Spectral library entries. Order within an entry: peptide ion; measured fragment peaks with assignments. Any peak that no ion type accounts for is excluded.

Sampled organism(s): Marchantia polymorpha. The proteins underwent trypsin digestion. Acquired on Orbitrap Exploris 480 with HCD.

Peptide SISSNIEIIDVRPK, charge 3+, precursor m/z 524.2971
129.1020 : 4 y1-H2O
147.0762 : 2 internal SS-CO
147.1125 : 3 y1
173.1283 : 100 a2
175.0713 : 3 internal SS
183.1125 : 4 b2-H2O
200.1391 : 7 internal NI-CO
201.1232 : 16 b2
202.0819 : 4 internal SN
215.1387 : 2 internal IE-CO
228.1339 : 3 internal NI
229.1179 : 2 internal ID
243.1336 : 4 internal IE
244.1648 : 4 y2
256.1765 : 2 internal VR
270.1444 : 5 b3-H2O
271.1041 : 3 internal SSN-H2O
289.1138 : 12 internal SSN
357.1758 : 5 b4-H2O
400.2654 : 3 y3
402.1978 : 6 internal ISSN
444.2090 : 2 internal SNIE
499.3343 : 35 y4
614.3616 : 19 y5
685.8858 : 4 y12++
727.4454 : 18 y6
840.5284 : 24 y7
951.5626 : 4 y8-H2O
969.5710 : 33 y8
1082.6560 : 6 y9
Assignment confidence: confident

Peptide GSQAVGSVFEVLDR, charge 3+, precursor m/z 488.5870
120.0805 : 100 imm. F
127.0500 : 9 b2-H2O
175.1187 : 45 y1
273.1190 : 22 b3
277.1180 : 13 internal FE
344.1564 : 10 b4
376.1871 : 11 internal VFE
403.2295 : 26 y3
502.2966 : 53 y4
613.3279 : 9 y5-H2O
631.3384 : 49 y5
778.4109 : 39 y6
Assignment confidence: confident

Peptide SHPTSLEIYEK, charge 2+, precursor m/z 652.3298
129.1020 : 6 y1-H2O
130.0860 : 4 y1-NH3
136.0755 : 8 imm. Y
147.1125 : 7 y1
171.1127 : 3 internal PT-CO
181.0974 : 1 internal PT-H2O
197.1030 : 24 a2
199.1075 : 3 internal PT
201.1231 : 1 internal SL
207.0873 : 6 b2-H2O
225.0979 : 100 b2
235.1188 : 2 internal HP
243.1332 : 1 internal LE
258.1444 : 6 y2-H2O
268.1289 : 3 internal PTS-H2O
276.1548 : 4 y2
286.1391 : 3 internal PTS
293.1130 : 2 internal YE
330.1655 : 3 internal SLE
399.2230 : 3 internal PTSL
406.1956 : 1 internal EIY
431.2133 : 1 internal TSLE
439.2178 : 8 y3
443.2502 : 2 internal SLEI
528.2653 : 21 internal PTSLE
540.2836 : 5 y9++
552.3021 : 9 y4
641.3494 : 12 internal PTSLEI
663.3311 : 1 y5-H2O
681.3448 : 4 y5
752.3560 : 6 b7
776.4172 : 2 y6-H2O
794.4266 : 2 y6
865.4388 : 4 b8
881.4598 : 6 y7
964.4993 : 1 y8-H2O
982.5081 : 7 y8
1061.5482 : 4 y9-H2O
1079.5599 : 52 y9
Assignment confidence: confident

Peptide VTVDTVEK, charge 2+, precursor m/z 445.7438
129.1020 : 26 y1-H2O
130.0861 : 11 y1-NH3
147.1125 : 21 y1
173.1281 : 100 a2
183.1125 : 17 b2-H2O
201.1230 : 61 b2
215.1025 : 6 internal VD
217.0817 : 7 internal DT
258.1443 : 25 y2-H2O
276.1547 : 34 y2
282.1808 : 5 b3-H2O
298.1390 : 21 internal TVD-H2O
316.1492 : 26 internal TVD
375.2228 : 16 y3
397.2063 : 9 b4-H2O
417.1975 : 11 internal TVDT
476.2701 : 30 y4
498.2550 : 8 b5-H2O
573.2855 : 6 y5-H2O
591.2969 : 53 y5
690.3653 : 75 y6
773.4023 : 8 y7-H2O
791.4122 : 73 y7
Assignment confidence: confident

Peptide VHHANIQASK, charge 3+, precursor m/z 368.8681
129.1022 : 97 y1-H2O
147.1124 : 91 y1
234.1448 : 87 y2
280.1402 : 50 b5++
305.1817 : 67 y3
323.1462 : 60 internal HAN
336.6809 : 60 b6++
374.1935 : 100 b3
416.2133 : 99 y4-NH3
559.2729 : 69 b5
Assignment confidence: confident

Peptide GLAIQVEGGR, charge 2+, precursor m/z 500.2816
143.1177 : 62 a2
157.1333 : 25 internal LA-CO
158.0924 : 4 y1-NH3
171.1126 : 67 b2
175.1189 : 7 y1
185.1283 : 9 internal LA
200.1392 : 3 internal QV-CO
211.1074 : 2 internal VE-H2O
215.1133 : 2 y2-NH3
228.1336 : 2 internal QV
229.1172 : 1 internal VE
232.1400 : 2 y2
242.1496 : 74 b3
272.1351 : 4 y3-NH3
289.1613 : 27 y3
313.1868 : 6 internal AIQ
314.1637 : 12 y6-H2O++
323.1684 : 2 y6++
327.2384 : 6 a4
341.2175 : 1 internal IQV
355.2334 : 3 b4
357.1768 : 2 internal QVE
379.7104 : 2 y7++
400.1941 : 4 y4-H2O
401.1745 : 3 y4-NH3
412.2543 : 1 internal AIQV
418.2037 : 31 y4
517.2719 : 58 y5
627.3201 : 14 y6-H2O
628.3040 : 26 y6-NH3
645.3303 : 100 y6
741.3907 : 2 y7-NH3
758.4142 : 41 y7
812.4249 : 2 y8-NH3
829.4511 : 40 y8
Assignment confidence: confident